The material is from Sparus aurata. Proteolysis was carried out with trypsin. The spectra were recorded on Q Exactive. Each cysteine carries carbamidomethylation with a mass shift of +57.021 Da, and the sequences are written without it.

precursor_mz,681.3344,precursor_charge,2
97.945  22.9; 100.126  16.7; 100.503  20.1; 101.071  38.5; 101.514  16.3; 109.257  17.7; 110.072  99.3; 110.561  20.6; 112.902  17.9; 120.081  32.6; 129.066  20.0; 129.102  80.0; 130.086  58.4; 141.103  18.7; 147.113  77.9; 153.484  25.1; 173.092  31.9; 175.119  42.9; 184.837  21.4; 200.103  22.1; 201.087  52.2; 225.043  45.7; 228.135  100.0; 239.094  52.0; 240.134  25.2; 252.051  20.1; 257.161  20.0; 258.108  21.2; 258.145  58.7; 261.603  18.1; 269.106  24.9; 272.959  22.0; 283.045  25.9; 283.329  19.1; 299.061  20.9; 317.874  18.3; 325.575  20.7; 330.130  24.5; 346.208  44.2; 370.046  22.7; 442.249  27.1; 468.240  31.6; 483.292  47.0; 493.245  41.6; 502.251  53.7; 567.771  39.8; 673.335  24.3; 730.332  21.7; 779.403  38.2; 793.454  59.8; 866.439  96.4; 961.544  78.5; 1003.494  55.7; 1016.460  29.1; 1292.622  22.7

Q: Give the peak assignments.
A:
ion	m/z
a2	101.071
imm H	110.072
imm F	120.081
b2	129.066
y1-H2O	129.102
y1-NH3	130.086
y1	147.113
internal AQ	200.103
b3	228.135
y2-H2O	257.161
y2-NH3	258.145
internal MH	269.106
y3	346.208
y9-H2O++	493.245
y9++	502.251
y10++	567.771
b7	730.332
y7	779.403
y8	866.439
y9	1003.494
b10	1016.460

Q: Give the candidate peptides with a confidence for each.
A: GAVMHSFQSAAQK
Estimated confidence: 99%
Lower-ranked matches: n/a

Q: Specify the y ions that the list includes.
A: y1, y3, y7, y8, y9 and y10.

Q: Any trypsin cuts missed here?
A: Missed sites: 0.

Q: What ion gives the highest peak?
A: At m/z 228.135 the ion is b3, which denotes the first 3 residues (GAV), charge 1+.

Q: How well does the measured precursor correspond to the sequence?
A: Calculated m/z 681.3352 implies an error of -1.1 ppm.